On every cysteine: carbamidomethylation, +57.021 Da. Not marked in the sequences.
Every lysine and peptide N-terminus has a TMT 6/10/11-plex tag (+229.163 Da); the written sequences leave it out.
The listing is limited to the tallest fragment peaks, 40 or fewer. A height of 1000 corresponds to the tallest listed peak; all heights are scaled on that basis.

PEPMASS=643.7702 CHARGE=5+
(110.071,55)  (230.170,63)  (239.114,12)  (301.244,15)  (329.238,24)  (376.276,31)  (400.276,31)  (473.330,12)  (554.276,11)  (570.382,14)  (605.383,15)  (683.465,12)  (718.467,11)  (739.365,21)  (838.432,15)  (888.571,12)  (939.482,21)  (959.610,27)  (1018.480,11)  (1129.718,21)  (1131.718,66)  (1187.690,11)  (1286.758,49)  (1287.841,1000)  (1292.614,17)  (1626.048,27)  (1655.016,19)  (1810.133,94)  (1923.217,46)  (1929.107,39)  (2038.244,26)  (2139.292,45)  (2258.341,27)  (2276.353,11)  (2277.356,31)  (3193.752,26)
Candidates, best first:
1. FTCTVTHTDLPSPLKQTISRPK (90%)
Theoretical neutral mass: 3213.8152 Da | Mass error: -0.2 ppm | Explained intensity: 26% | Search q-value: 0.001 | Stretches of unproven order: F1-T4, P11-S12, P13-R20
Labelled peaks: y1 = 376.276, y2 = 473.330, y10 = 1626.048, y12 = 1810.133, y13 = 1923.217, y14 = 2038.244, y15 = 2139.292, y16 = 2276.353, b4 = 739.365, b5 = 838.432, b6 = 939.482, b9 = 1292.614, y16-18 = 2258.341, imm(H) = 110.071, intact tag = 230.170

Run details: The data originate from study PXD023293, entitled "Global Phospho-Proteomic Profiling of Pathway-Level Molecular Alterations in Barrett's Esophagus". Biological source: Homo sapiens. Experimental condition: material: esophageal biopsy; multiplexed: Barrett's esophagus, paired adjacent normal and non-Barrett's control biopsies. For digestion, trypsin was used. Spectrometer: Q Exactive HF-X. Charge deconvolution was applied to those fragments whose charge was readable.